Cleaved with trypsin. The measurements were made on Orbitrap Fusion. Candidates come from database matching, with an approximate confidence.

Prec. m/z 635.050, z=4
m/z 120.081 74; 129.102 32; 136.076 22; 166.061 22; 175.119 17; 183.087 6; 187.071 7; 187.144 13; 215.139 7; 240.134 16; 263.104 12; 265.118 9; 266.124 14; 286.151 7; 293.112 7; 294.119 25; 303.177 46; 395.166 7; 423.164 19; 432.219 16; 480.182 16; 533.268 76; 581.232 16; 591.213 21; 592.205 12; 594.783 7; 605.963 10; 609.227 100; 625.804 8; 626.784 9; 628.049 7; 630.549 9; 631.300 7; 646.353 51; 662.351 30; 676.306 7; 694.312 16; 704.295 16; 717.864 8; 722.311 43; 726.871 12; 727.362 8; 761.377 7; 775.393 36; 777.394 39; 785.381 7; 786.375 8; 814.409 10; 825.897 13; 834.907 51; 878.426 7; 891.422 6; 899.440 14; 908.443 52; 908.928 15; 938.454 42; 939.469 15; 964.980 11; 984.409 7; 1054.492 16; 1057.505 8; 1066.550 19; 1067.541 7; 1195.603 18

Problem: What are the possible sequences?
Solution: [Formyl]-HQEGEIFDTEKEKYEITEQR (confidence 0.85)

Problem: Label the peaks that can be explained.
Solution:
609.227,b5
533.268,y4
120.081,imm(F)
908.443,y14++
646.353,y5
834.907,y13++
303.177,y2
722.311,b6
938.454,y7
777.394,y12++
775.393,y6
662.351,y10++
294.119,b2
136.076,imm(Y)
166.061,b1
591.213,b5-H2O
1066.550,y8
423.164,b3
1195.603,y9
175.119,y1
694.312,a6
704.295,b6-H2O
480.182,b4
432.219,y3
581.232,a5
266.124,a2
899.440,y14-H2O++
187.144,internal-IT-CO
825.897,y13-H2O++
592.205,b5-NH3
726.871,y11++
263.104,internal-FD
964.980,y15++
605.963,y14+++
265.118,internal-YE-CO
630.549,precursor-H2O++++
717.864,y11-H2O++
215.139,internal-IT
286.151,y2-NH3
187.071,internal-EG
984.409,b8
293.112,internal-YE
395.166,a3

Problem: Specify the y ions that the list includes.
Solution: y1, y2, y3, y4, y5, y6, y7, y8, y9, y10, y11, y12, y13, y14 and y15.

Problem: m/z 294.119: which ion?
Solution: The peak at m/z 294.119 comes from b2, that is, the first 2 residues (HQ), charge 1+.

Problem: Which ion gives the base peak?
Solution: m/z 609.227 is identified as b5, representing the first 5 residues (HQEGE), charge 1+.

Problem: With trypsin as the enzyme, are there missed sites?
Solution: 2, after K11 and K13.